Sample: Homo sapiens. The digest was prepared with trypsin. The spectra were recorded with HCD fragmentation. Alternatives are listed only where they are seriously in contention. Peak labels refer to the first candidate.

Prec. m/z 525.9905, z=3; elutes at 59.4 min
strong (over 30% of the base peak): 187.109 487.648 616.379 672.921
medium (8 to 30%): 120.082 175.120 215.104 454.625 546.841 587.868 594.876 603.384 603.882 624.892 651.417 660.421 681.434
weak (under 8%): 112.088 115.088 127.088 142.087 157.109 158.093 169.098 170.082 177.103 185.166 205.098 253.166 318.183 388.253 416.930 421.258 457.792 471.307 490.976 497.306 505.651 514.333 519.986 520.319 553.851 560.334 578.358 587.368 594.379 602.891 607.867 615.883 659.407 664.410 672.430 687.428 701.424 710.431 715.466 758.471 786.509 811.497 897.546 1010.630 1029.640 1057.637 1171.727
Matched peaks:
* 187.109 = a2+
* 616.379 = y10-NH3++
* 672.921 = y11-NH3++
* 487.648 = y12+++
* 215.104 = b2+
* 681.434 = y11++
* 624.892 = y10++
* 175.120 = y1+
* 454.625 = y11+++
* 120.082 = imm(F)
* 587.868 = y9-NH3++
* 421.258 = y3+
* 514.333 = y8-NH3++
* 758.471 = y6-NH3+
* 520.319 = precursor-NH3+++
* 578.358 = b10++
* 659.407 = y5-NH3+
* 318.183 = int LGF
* 416.930 = y10+++
* 112.088 = imm(R-NH3)
* 177.103 = int GF-CO
* 560.334 = y4-NH3+
* 157.109 = y1-H2O+
* 388.253 = y6++
* 158.093 = y1-NH3+
* 457.792 = y7-NH3++
* 205.098 = int GF
* 519.986 = precursor-H2O+++
* 701.424 = b12++
Top hit: DVLGFLRVVRFVR - 0.90
Modified residues: none | Monoisotopic mass: 1574.9409 Da | Error: +5.5 ppm | Bond coverage: 6 of 12 | Neutral mass: 1574.950 Da | Stretches of unproven order: G4-R7, V8-R10, F11-V12